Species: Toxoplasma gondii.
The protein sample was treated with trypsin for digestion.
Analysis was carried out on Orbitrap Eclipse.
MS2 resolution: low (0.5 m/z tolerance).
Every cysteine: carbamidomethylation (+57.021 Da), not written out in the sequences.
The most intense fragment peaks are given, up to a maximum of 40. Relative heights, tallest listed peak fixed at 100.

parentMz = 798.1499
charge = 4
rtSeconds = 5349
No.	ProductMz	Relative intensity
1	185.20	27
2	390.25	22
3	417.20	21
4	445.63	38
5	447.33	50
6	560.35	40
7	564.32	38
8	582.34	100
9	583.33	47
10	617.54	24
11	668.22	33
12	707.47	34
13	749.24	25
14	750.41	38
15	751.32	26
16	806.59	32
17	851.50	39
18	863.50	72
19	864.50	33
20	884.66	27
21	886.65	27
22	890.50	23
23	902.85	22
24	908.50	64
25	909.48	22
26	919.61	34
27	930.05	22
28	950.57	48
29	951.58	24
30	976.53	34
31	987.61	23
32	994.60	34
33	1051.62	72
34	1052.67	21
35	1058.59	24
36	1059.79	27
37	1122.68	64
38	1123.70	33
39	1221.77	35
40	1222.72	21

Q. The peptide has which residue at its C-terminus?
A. It is arginine (R).

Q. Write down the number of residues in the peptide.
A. Residues: 31.

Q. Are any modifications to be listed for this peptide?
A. Yes, oxidation on M26.

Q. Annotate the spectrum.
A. 390.25 y3+ +TNR, 447.33 y4+ +G, 560.35 y5+ +I, 707.47 y6+ +M(+15.99), 806.59 y7+ +V, 863.50 y8+ +G, 950.57 y9+ +S, 1051.62 y10+ +T, 1122.68 y11+ +A, 1221.77 y12+ +V, 668.22 y13++ +L, 582.34 b5+, 750.41 b7+ +PA, 851.50 b8+ +T, 908.50 b9+ +G, 890.50 b9-H2O+, 987.61 b10-H2O+, 919.61 b18-H2O++, 583.33 b5+ M+1, 864.50 y8+ M+1, 909.48 b9+ M+1, 951.58 y9+ M+1, 1052.67 y10+ M+1, 1123.70 y11+ M+1, 1222.72 y12+ M+1

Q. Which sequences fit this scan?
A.
1. HETTLPATGPYTTADLDALVATSGVM(+15.99)IGTNR (confidence 0.99)

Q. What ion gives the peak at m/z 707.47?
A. The ion y6+ gives the peak at m/z 707.47; it corresponds to the last 6 residues (MIGTNR), charge 1+.

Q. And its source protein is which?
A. Uncharacterized protein (TGME49_274120, S8GJQ7), residues 296 to 326.

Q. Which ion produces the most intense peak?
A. Ion b5+ is the peak at m/z 582.34: the first 5 residues (HETTL), charge 1+.

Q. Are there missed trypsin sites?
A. It has none.